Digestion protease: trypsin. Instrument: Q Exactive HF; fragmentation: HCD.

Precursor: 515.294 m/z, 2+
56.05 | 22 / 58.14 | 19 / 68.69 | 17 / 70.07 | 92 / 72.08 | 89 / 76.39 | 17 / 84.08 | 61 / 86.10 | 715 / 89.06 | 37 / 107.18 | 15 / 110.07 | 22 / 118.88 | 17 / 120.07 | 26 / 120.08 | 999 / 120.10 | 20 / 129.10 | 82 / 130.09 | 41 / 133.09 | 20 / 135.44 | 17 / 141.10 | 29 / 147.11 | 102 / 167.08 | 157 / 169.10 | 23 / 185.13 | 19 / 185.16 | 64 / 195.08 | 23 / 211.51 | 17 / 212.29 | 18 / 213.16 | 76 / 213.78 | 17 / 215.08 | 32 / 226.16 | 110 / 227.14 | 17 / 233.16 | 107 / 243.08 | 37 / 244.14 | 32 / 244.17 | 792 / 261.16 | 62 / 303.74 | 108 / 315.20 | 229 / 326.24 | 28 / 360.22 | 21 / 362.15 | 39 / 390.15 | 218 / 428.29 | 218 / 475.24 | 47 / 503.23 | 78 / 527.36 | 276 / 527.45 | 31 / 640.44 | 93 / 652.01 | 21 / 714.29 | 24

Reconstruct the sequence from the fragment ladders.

Since the precursor at m/z 515.294 has charge 2+, its neutral mass is 1028.573 Da.

The y ladder begins at 19.018 (water plus a proton) and is read from the C-terminus:
y1 147.11: +128.09 = K
y2 244.17: +97.06 = P
y3 315.20: +71.03 = A
y4 428.29: +113.09 = L/I
y5 527.36: +99.07 = V
y6 640.44: +113.08 = L/I
From the end of the y ladder to the whole peptide (MH+): 389.14 = unidentified residues

b series read N-terminus first; origin at a proton (1.007):
b ion 243.08: +242.07 = unidentified residues
b ion 390.15: +147.07 = F
b ion 503.23: +113.08 = L/I

Partial sequence: <gap 242.07>FLVLAPK. L stands for leucine or isoleucine, which have the same mass.

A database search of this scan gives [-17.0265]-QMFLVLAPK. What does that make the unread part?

- [-17.0265]-QM: calculated 242.073, observed 242.07
The peptide's calculated mass is 1028.573 Da.

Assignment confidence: confident, 99%
Ion assignments: 70.07 immonium P, 72.08 immonium V, 84.08 immonium K-17, 86.10 immonium L/I, 120.08 immonium F, 129.10 y1-18, 130.09 y1-17, 141.10 int. AP-28, 147.11 y1, 169.10 int. AP, 185.13 int. LA, 185.16 int. LV-28, 213.16 int. LV, 215.08 a2, 226.16 y2-18, 227.14 y2-17, 233.16 int. FL-28, 243.08 b2, 244.17 y2, 261.16 int. FL, 315.20 y3, 326.24 int. LVL, 362.15 a3, 390.15 b3, 428.29 y4, 475.24 a4, 503.23 b4, 527.36 y5, 640.44 y6